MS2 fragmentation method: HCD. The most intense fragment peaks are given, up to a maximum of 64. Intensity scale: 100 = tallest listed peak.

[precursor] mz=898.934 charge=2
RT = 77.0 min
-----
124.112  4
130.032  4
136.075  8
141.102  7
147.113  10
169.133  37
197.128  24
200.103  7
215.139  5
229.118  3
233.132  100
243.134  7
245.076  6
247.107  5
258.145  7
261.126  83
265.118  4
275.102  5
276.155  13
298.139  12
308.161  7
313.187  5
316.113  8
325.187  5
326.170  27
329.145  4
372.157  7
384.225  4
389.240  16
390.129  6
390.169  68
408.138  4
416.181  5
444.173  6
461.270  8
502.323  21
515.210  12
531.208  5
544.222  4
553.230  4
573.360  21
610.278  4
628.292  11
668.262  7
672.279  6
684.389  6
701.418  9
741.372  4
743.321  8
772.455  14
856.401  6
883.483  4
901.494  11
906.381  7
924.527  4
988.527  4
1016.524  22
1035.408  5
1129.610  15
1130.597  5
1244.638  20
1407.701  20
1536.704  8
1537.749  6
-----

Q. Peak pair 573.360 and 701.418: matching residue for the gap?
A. Observed 128.058, residue mass 128.059, matched to glutamine (Q).

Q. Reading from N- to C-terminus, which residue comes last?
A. Lysine, symbol K.

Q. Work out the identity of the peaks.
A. [(147.113, "y1"), (276.155, "y2"), (389.240, "y3"), (502.323, "y4"), (573.360, "y5"), (701.418, "y6"), (772.455, "y7"), (901.494, "y8"), (1016.524, "y9"), (1129.610, "y10"), (1244.638, "y11"), (1407.701, "y12"), (261.126, "b2"), (390.169, "b3"), (553.230, "b4"), (668.262, "b5"), (258.145, "y2-H2O"), (684.389, "y6-NH3"), (883.483, "y8-H2O"), (197.128, "b2-CH4SO"), (326.170, "b3-CH4SO"), (372.157, "b3-H2O"), (233.132, "a2"), (200.103, "internal AQ"), (215.139, "internal LE-CO"), (229.118, "internal DI"), (243.134, "internal LE"), (245.076, "internal DE"), (313.187, "internal QAL"), (316.113, "internal DEA"), (329.145, "internal EAQ"), (384.225, "internal AQAL"), (390.129, "internal EYD-H2O"), (408.138, "internal EYD"), (444.173, "internal DEAQ"), (136.075, "Imm-Y")]

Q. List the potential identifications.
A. M[Oxidation]LEYDIDEAQALLEK (high, 99%)

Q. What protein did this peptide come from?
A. Prefoldin subunit 3 (VBP1, P61758), residues 132 to 146.

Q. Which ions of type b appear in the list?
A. b2, b3, b4 and b5.